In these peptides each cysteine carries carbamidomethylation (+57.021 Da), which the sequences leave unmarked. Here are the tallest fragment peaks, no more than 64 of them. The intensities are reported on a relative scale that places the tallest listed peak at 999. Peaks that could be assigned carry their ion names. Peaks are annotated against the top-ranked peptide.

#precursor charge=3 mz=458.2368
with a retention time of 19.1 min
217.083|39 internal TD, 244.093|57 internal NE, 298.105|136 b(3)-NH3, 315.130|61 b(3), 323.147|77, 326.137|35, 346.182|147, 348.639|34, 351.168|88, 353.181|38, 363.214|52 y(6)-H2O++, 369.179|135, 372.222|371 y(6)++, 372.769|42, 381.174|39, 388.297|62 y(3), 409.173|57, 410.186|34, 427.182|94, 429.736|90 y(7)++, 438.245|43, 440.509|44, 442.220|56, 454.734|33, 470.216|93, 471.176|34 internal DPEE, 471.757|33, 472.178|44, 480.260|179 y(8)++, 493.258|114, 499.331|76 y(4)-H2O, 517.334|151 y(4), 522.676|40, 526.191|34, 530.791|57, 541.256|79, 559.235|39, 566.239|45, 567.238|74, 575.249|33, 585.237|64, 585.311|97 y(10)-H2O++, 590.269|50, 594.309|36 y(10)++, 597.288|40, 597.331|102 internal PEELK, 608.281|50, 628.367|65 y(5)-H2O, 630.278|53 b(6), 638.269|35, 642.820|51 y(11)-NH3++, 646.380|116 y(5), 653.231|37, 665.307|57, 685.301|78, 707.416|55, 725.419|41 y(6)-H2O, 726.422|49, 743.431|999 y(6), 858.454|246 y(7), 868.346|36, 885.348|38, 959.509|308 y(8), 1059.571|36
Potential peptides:
* ANEVTDPEELKK | confident
Modifications: none
Molecular formula: C58H97N15O23
Share of listed intensity explained: 60%
Backbone bonds with an ion: 8 of 11
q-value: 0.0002
Neutral mass: 1371.689 Da
Residues whose order the peaks leave open: A1-N2, L10-K12

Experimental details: The material is from Adineta vaga. Sample details: material: whole animal soluble protein extract. The proteins underwent trypsin digestion. The mass spectrometer was timsTOF Pro.